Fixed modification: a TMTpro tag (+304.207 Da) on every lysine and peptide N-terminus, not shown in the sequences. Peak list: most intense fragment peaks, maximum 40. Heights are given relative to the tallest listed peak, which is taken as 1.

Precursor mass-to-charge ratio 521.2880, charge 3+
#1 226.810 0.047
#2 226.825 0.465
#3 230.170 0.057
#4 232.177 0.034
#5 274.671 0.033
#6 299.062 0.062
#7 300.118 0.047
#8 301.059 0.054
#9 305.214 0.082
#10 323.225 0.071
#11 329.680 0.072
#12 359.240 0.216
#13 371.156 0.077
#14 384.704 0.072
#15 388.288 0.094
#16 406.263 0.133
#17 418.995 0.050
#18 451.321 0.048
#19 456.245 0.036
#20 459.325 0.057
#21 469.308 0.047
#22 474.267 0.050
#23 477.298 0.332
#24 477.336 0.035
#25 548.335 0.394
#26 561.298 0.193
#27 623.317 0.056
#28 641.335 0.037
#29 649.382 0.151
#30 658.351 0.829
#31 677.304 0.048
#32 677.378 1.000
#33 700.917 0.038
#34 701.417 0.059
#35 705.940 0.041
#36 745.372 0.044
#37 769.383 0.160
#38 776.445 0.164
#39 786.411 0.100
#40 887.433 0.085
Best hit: TAAEVQPSDALR [99%]
Modified residues: only the fixed ones
Molecular formula: C60[13C]7H113N17[15N]2O23
Mass error: -0.7 ppm
Cleavages seen: 9 of 11
Protein: Lipoprotein releasing system transmembrane protein (Bd1774, Q6MM69)
Organism: Bdellovibrio bacteriovorus
Order not fixed by the main ion series: A10-R12
Labelled peaks: 300.118: PSD internal, 305.214: tag ion, 329.680: y6++, 359.240: y3, 371.156: PSDA internal, 384.704: y7-H2O++, 406.263: b1, 474.267: y4, 477.298: b2, 548.335: b3, 561.298: y5, 649.382: a4, 658.351: y6, 677.378: b4, 769.383: y7-NH3, 776.445: b5, 786.411: y7

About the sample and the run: Organism: Bdellovibrio bacteriovorus HD100. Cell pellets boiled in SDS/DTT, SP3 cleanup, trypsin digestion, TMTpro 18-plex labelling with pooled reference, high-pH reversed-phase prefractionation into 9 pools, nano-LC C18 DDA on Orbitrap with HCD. The sample: strain: HD100 and K-12 MG1655; material: cell pellet; genotype: wild type; medium: Ca/HEPES buffer. Peptides were produced with trypsin as the protease. The experiment used Orbitrap Fusion Lumos as its mass spectrometer.